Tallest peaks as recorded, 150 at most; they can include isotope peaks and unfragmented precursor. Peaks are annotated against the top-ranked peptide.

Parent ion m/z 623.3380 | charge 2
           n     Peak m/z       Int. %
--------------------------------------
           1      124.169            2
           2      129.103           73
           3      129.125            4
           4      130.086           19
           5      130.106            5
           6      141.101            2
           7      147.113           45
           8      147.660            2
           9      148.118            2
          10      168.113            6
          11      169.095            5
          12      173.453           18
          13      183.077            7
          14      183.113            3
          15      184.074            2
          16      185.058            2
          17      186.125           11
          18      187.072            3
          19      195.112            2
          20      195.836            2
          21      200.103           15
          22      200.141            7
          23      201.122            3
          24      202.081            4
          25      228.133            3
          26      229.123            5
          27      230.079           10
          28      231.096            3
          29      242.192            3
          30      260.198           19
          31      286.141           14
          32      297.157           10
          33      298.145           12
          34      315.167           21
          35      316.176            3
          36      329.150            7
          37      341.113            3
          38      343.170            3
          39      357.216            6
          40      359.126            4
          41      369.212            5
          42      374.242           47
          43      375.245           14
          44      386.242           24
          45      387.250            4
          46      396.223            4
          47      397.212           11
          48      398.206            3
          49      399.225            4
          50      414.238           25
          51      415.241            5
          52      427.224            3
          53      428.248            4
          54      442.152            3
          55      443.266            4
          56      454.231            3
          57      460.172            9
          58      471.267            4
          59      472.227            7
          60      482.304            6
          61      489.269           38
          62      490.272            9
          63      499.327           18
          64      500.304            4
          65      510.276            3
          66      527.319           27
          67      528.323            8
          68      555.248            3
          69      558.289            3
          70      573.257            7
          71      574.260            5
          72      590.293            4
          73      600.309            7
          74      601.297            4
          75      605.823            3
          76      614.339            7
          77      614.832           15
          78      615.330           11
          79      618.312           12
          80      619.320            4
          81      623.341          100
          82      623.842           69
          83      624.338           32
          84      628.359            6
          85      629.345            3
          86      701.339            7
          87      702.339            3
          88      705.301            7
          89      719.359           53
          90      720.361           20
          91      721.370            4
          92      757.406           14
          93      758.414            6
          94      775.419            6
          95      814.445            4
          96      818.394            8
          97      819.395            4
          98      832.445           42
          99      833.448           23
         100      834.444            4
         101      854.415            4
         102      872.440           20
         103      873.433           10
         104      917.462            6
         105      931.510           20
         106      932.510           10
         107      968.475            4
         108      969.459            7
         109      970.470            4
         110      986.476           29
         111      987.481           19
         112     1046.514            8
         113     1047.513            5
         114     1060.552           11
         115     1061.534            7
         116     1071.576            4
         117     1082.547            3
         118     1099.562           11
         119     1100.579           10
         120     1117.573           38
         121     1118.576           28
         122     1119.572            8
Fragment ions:
ion	m/z
y1-H2O	129.103
y1-NH3	130.086
y1-H2O M+1	130.106
y1	147.113
y1 M+1	148.118
b2-H2O	168.113
b2-NH3	169.095
b2	186.125
internal-GE	187.072
internal-NI-CO	200.141
internal-N[Deamidated]N-CO	202.081
internal-NI	228.133
internal-N[Deamidated]N	230.079
internal-TE	231.096
y2	260.198
internal-GEV	286.141
b3-H2O	297.157
b3-NH3	298.145
b3	315.167
y3-NH3	357.216
y3	374.242
y3 M+1	375.245
a4	386.242
b4-H2O	396.223
b4-NH3	397.212
internal-GEVI	399.225
b4	414.238
b4 M+1	415.241
y4	489.269
y4 M+1	490.272
a5	499.327
b5	527.319
b5 M+1	528.323
y5-H2O	600.309
p-H2O++	614.339
p-NH3++	614.832
p-NH3++ M+1	615.330
y5	618.312
y5 M+1	619.320
p++	623.341
p++ M+1	623.842
p++ M+2	624.338
b6	628.359
y6-H2O	701.339
y6-H2O M+1	702.339
y6	719.359
y6 M+1	720.361
y6 M+2	721.370
b7	757.406
b7 M+1	758.414
y7-H2O	814.445
y7	832.445
y7 M+1	833.448
y7 M+2	834.444
b8-H2O	854.415
b8	872.440
y8	931.510
y8 M+1	932.510
b9-H2O	968.475
b9-NH3	969.459
b9-NH3 M+1	970.470
b9	986.476
b9 M+1	987.481
y9	1060.552
a10	1071.576
b10-NH3	1082.547
b10	1099.562
y10	1117.573
y10 M+1	1118.576
y10 M+2	1119.572
Leading candidate: KGEVITEN[Deamidated]NIK
Confidence: 99%
Lower-ranked matches: none found
Modifications: deamidation on N8
Monoisotopic mass: 1244.6612 Da
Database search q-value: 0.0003
Protein: Pseudaminic acid synthase (pseI, D5RFF8)
Species: Fusobacterium nucleatum
Observed mass: 1244.661 Da
Order not fixed by the main ion series: none

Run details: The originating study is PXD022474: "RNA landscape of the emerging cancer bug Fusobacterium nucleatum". organism=Fusobacterium nucleatum subsp. nucleatum ATCC 23726. The sample: strain: ATCC 23726. Protease: trypsin. MS2 spectra: HCD, acquired on Orbitrap Fusion.